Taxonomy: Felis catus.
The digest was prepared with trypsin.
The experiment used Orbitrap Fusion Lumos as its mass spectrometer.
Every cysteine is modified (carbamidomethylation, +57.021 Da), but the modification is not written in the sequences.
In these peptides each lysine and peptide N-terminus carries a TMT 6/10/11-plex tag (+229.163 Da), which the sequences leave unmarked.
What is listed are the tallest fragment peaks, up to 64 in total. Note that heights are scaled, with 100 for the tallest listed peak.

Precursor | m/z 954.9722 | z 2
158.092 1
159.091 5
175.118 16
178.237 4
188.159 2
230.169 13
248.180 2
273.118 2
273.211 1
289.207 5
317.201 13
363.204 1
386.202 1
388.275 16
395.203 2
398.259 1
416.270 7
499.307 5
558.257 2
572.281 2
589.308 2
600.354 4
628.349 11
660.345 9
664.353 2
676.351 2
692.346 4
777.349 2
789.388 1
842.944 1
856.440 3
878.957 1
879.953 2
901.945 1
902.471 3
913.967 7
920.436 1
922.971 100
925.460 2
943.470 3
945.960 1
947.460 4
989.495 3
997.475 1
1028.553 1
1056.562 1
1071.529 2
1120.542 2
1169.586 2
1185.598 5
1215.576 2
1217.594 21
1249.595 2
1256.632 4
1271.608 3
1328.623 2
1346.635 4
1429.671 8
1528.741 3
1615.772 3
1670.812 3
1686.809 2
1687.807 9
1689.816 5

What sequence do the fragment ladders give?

The precursor's neutral mass is 1907.930 Da, given m/z 954.9722 and charge 2+.

y series from the C-terminal end, starting value H2O + H+ (19.018):
y1 175.118: +156.100 = R
y? 589.308: +414.190 = a gap of unknown composition
y? 660.345: +71.037 = A
y? 902.471: +242.126 = possibly E + L/I
y? 989.495: +87.024 = S
y? 1217.594: +228.099 = possibly D + L/I, or E + V, or M + P, or N + N
y? 1346.635: +129.041 = E
From: last y ion; to: whole peptide (MH+); difference: 562.30 = possibly F + W, after taking off the terminal +229.16

The b-ion series, read from the N-terminus, with a start of 1.007 (one proton):
b1 317.201: +316.194 = S with the terminal +229.16
b2 416.270: +99.069 = V
b4 692.346: +276.076 = possibly E + M(+15.99)
b5 789.388: +97.042 = P
b6 920.436: +131.048 = M
b8 1120.542: +200.106 = possibly L/I + S, or T + V
b9 1249.595: +129.053 = E

Between the cleavages of b 416.270 and y 1346.635, by the precursor mass: 147.04 = M(+15.99)
Between the cleavages of b 1120.542 and y 902.471, by the precursor mass: 113.07 = L/I

From these steps alone: SVM(+15.99)EPMSLEA[gap 414.190]R. Leu and Ile weigh the same, so both are written L.

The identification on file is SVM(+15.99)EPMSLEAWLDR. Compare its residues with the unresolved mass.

WLD weighs 414.190, for the gap of 414.190.
Total: 1907.932 Da calculated, 1907.930 Da from the precursor.

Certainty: 0.99
Peak labels: 175.118: y1, 589.308: y4, 660.345: y5, 902.471: y7, 989.495: y8, 1217.594: y10, 1346.635: y11, 317.201: b1, 416.270: b2, 692.346: b4, 789.388: b5, 920.436: b6, 1120.542: b8, 1249.595: b9, 158.092: y1-NH3, 273.118: y2-NH3, 386.202: y3-NH3, 572.281: y4-NH3, 1328.623: y11-H2O, 1429.671: y12-CH4SO, 1528.741: y13-CH4SO, 398.259: b2-H2O, 499.307: b3-CH4SO, 628.349: b4-CH4SO, 856.440: b6-CH4SO, 943.470: b7-CH4SO, 1056.562: b8-CH4SO, 1185.598: b9-CH4SO, 1256.632: b10-CH4SO, 289.207: a1, 388.275: a2, 664.353: a4, 922.971: parent-CH4SO^2, 945.960: parent-H2O^2, 558.257: PMSLE internal, 159.091: immonium W, 230.169: whole tag